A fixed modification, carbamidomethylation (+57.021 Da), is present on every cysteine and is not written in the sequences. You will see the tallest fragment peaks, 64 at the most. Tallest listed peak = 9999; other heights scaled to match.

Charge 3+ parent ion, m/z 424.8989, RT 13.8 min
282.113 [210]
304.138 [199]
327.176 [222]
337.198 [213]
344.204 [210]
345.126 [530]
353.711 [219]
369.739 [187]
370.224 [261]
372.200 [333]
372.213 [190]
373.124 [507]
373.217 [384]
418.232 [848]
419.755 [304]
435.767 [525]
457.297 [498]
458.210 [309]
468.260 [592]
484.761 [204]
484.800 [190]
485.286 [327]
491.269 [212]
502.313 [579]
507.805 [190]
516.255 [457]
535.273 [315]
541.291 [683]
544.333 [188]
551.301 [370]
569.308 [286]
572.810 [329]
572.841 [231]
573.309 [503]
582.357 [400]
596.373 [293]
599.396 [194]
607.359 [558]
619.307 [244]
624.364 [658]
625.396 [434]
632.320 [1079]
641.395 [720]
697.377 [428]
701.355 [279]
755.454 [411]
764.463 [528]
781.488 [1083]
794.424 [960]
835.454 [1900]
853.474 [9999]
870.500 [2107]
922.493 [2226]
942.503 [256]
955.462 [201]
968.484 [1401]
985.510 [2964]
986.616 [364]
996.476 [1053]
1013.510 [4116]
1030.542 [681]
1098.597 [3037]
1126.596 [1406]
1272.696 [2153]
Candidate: RQSLRPDCIK
ID confidence: probable
Mods: only the fixed ones
Chemical formula: C52H93N19O16S
Calculated monoisotopic mass: 1271.6768 Da
Error: -1.5 ppm
Share of listed intensity explained: 61%
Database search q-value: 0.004
Residues whose order the peaks leave open: R1-S3
Annotation:
| m/z | ion |
|---|---|
| 344.204 | a3+ |
| 372.200 | b3+ |
| 373.124 | internal PDC |
| 418.232 | b7-H2O++ |
| 457.297 | a4+ |
| 468.260 | b4-NH3+ |
| 485.286 | b4+ |
| 535.273 | y4+ |
| 624.364 | b5-NH3+ |
| 632.320 | y5+ |
| 641.395 | b5+ |
| 835.454 | b7-H2O+ |
| 853.474 | b7+ |
| 985.510 | a8+ |
| 996.476 | b8-NH3+ |
| 1013.510 | b8+ |
| 1098.597 | y9-H2O+ |
| 1126.596 | b9+ |
| 1272.696 | prec+ |

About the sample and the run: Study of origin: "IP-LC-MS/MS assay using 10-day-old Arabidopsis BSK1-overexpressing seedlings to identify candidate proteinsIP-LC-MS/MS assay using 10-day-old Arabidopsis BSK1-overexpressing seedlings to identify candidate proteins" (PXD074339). The analysed material came from Arabidopsis thaliana. Conditions of this sample: material: seedlings; time: 10 days; extract: anti-GFP immunoprecipitation. For digestion, trypsin was used. Acquisition: CID on timsTOF Pro.